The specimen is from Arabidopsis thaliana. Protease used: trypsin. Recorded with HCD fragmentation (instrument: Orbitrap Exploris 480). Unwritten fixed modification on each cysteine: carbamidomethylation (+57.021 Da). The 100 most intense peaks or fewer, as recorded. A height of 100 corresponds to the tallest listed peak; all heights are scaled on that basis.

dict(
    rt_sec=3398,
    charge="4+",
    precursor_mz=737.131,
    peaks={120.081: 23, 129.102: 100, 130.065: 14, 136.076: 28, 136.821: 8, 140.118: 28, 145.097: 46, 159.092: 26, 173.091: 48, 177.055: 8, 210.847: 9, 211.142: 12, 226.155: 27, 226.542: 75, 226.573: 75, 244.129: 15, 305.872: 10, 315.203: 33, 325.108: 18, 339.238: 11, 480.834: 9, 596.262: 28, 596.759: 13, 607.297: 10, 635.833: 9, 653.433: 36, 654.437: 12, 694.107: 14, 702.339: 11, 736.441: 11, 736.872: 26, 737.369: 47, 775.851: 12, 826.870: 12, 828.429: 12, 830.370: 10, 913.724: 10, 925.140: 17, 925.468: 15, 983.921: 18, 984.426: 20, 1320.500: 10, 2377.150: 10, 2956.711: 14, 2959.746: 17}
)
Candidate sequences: {"TAAYGHFGRDDPDFTWEVVKPLKPKA": "fairly high, 90%"}
Calculated mass: 2944.4872 Da
Bond coverage: 6 of 25
Species: Arabidopsis thaliana
Measured neutral mass: 2944.495 Da
Order taken from the database: T1-A2, Y4-D11, P12-E17, V18-K20, P21-K23, P24-A26
Peaks accounted for:
- 173.091: b2
- 145.097: a2
- 653.433: y6
- 315.203: y3
- 596.262: b11^2+
- 136.076: imm(Y)
- 159.092: imm(W)
- 120.081: imm(F)
- 984.426: b17^2+ isotope
- 983.921: b17^2+
- 925.140: y24^3+
- 925.468: y24^3+ isotope
- 244.129: b3
- 694.107: y24^4+
- 596.759: b11^2+ isotope
- 654.437: y6 isotope
- 339.238: internal KPL